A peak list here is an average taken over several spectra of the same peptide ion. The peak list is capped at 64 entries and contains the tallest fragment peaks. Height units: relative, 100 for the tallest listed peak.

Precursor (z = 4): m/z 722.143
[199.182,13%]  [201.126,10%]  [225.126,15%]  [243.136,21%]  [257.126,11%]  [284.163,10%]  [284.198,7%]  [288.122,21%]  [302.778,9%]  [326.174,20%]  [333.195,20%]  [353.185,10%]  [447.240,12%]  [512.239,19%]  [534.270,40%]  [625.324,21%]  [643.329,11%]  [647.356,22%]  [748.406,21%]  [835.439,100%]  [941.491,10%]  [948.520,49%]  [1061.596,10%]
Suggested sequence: ELTEGLIEDDKVLLQQLISTISNWK
Confidence: 0.90
Theoretical neutral mass: 2884.5434 Da
Intensity explained: 89%
Backbone bonds with an ion: 10 of 24
Annotation:
* 201.126 = internal-IS
* 225.126 = b2-H2O
* 243.136 = b2
* 257.126 = internal-QQ
* 284.198 = internal-GLI
* 288.122 = internal-TEG
* 326.174 = b3-H2O
* 333.195 = y2
* 447.240 = y3
* 512.239 = b5-H2O
* 534.270 = y4
* 625.324 = b6-H2O
* 643.329 = b6
* 647.356 = y5
* 748.406 = y6
* 835.439 = y7
* 948.520 = y8
* 1061.596 = y9

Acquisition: The specimen is from Escherichia coli. Fragmentation method: HCD.